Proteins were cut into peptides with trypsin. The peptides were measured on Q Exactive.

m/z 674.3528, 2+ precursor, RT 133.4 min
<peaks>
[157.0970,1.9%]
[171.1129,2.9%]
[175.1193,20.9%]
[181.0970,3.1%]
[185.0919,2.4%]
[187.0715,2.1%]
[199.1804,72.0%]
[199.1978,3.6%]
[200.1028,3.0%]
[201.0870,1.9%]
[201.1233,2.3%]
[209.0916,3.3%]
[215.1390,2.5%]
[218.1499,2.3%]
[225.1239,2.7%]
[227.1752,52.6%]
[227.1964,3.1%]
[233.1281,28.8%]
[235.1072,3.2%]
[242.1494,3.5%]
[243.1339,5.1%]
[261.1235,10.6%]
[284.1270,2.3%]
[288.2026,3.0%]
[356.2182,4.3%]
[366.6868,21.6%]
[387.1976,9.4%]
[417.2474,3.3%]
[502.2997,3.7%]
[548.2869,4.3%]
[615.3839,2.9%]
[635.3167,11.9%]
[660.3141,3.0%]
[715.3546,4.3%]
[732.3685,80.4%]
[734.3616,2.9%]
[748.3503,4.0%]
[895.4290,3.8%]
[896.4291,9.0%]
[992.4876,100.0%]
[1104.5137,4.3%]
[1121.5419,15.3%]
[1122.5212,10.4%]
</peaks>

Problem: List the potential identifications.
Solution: LLEPYPSMLER
Posterior probability: 99%

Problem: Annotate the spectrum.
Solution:
internal-PS-CO	157.0970
y1	175.1193
internal-PS	185.0919
a2	199.1804
internal-LE-CO	215.1390
internal-LE-H2O	225.1239
b2	227.1752
internal-PY-CO	233.1281
internal-LE	243.1339
internal-PY	261.1235
b3	356.2182
y6^2	366.6868
y3	417.2474
y4	548.2869
y5	635.3167
y6-NH3	715.3546
y6	732.3685
y7	895.4290
y8	992.4876
y9-NH3	1104.5137
y9	1121.5419

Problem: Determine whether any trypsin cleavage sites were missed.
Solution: None present.

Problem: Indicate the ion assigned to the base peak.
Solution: Peak at m/z 992.4876, assigned y8: the last 8 residues (PYPSMLER), charge 1+.

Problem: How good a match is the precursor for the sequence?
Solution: Theory gives m/z 674.3525; the error is then +0.5 ppm.